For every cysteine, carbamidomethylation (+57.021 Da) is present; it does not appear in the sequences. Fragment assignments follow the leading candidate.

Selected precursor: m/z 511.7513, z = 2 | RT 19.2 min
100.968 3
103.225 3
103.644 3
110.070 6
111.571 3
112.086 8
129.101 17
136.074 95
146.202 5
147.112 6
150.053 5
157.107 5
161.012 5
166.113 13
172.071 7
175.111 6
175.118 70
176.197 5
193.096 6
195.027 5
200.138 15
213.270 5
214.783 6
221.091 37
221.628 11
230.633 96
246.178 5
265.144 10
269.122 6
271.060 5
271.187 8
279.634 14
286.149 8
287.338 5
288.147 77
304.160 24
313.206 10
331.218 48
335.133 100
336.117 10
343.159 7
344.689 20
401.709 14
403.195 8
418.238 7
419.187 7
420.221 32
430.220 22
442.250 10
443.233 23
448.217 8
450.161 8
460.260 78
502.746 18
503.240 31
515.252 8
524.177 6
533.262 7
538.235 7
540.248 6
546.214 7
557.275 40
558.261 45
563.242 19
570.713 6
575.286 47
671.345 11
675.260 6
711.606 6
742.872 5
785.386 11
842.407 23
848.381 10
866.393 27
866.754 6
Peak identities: 175.118: y1 +R; 331.218: y2 +R; 460.260: y3 +E; 575.286: y4 +N(deam); 288.147: y4²⁺; 344.689: y5²⁺ +I; 401.709: y6²⁺ +N; 430.220: y7²⁺ +G; 221.091: b2 +YG; 335.133: b3 +N; 448.217: b4 +I; 563.242: b5 +N(deam); 848.381: b7 +ER; 157.107: y1-H2O; 313.206: y2-H2O; 442.250: y3-H2O; 443.233: y3-NH3; 557.275: y4-H2O; 558.261: y4-NH3; 279.634: y4-NH3²⁺; 671.345: y5-NH3; 785.386: y6-NH3; 842.407: y7-NH3; 546.214: b5-NH3; 675.260: b6-NH3; 193.096: a2; 420.221: a4; 502.746: prec-H2O²⁺; 503.240: prec-NH3²⁺; 172.071: internal-GN; 286.149: internal-ER; 343.159: internal-NIN(deam); 112.086: imm. R-NH3; 136.074: imm. Y
Match: YGNIN(deam)ERR (99%)
Mods: deamidation on N5
Precursor mass error: -5.9 ppm
Explained intensity: 70%
Observed mass: 1021.488 Da

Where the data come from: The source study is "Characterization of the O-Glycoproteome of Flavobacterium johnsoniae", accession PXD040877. This sample is of Flavobacterium johnsoniae UW101 origin. Sample conditions: strain: UW101; material: soluble fraction; extract: SDS-PAGE gel bands, trypsin digest. Digestion: trypsin. The experiment used Orbitrap Fusion Lumos as its mass spectrometer.